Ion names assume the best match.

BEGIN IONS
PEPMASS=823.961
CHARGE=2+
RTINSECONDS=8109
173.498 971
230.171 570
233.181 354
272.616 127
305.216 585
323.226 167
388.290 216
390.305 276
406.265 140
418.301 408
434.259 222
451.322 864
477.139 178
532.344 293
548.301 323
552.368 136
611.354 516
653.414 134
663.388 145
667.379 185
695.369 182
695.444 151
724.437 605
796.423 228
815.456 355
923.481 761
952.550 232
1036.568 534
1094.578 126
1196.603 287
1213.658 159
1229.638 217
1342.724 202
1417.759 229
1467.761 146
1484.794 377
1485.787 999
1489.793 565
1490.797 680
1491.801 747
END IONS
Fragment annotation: {"451.322": "y1+ +K[TMTpro]", "611.354": "y2+ +C[Carbamidomethyl]", "724.437": "y3+ +L", "952.550": "y5+ +EV", "1213.658": "y7+ +NF", "434.259": "b1+ +[TMTpro]-E", "548.301": "b2+ +N", "695.369": "b3+ +F", "923.481": "b5+ +EV", "1036.568": "b6+ +L", "1196.603": "b7+ +C[Carbamidomethyl]", "406.265": "a1+", "667.379": "a3+", "815.456": "p-NH3++", "305.216": "cleaved tag"}
Sequences that fit:
- [TMTpro]-ENFEVLC[Carbamidomethyl]K[TMTpro]: 99%
Modifications: a TMTpro tag on the N-terminus, carbamidomethylation on C7 and a TMTpro tag on K8
Formula: C61[13C]14H121N13[15N]4O21S
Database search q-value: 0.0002
Protein's organism: Bos taurus
Observed mass: 1645.907 Da
Order not fixed by the main ion series: E4-V5

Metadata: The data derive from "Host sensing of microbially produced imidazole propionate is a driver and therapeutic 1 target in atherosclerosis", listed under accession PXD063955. Species sampled: Mus musculus. Proteolysis: trypsin. The spectra come from Orbitrap Fusion, and fragmentation was by HCD.